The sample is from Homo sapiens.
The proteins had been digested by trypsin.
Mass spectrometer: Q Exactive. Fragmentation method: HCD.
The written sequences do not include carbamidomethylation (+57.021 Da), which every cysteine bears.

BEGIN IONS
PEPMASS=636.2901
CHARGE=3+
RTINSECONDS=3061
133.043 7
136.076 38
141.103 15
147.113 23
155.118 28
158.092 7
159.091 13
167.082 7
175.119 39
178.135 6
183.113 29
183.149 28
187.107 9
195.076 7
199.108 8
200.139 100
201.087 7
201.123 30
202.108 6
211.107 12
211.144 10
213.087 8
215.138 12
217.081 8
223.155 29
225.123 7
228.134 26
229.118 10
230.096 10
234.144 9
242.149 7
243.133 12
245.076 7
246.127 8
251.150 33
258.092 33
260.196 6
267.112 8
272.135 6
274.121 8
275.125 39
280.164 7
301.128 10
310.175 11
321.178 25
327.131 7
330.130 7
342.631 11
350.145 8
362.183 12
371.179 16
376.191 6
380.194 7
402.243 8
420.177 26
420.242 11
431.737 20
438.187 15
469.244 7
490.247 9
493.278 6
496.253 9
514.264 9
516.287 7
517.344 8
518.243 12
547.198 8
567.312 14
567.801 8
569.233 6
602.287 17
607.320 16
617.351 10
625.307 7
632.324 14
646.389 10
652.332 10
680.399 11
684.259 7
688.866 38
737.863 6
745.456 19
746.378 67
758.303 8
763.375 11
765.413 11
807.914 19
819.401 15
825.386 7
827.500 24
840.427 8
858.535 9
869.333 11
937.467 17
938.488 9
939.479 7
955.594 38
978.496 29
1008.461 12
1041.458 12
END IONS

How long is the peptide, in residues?
16 residues long.

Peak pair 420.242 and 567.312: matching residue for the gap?
Measured gap 147.070 versus residue mass 147.068: a match to phenylalanine (F).

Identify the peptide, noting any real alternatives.
HHYMDGQTPCLFVSSK 99%

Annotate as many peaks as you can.
  133.043 immonium C(cam)
  136.076 immonium Y
  147.113 y(1)
  234.144 y(2)
  275.125 b(2)
  321.178 y(3)
  342.631 b(5)(2+)
  420.177 b(3)-H2O
  420.242 y(4)
  438.187 b(3)
  469.244 y(8)(2+)
  567.312 y(5)
  569.233 b(4)
  680.399 y(6)
  684.259 b(5)
  840.427 y(7)
  869.333 b(7)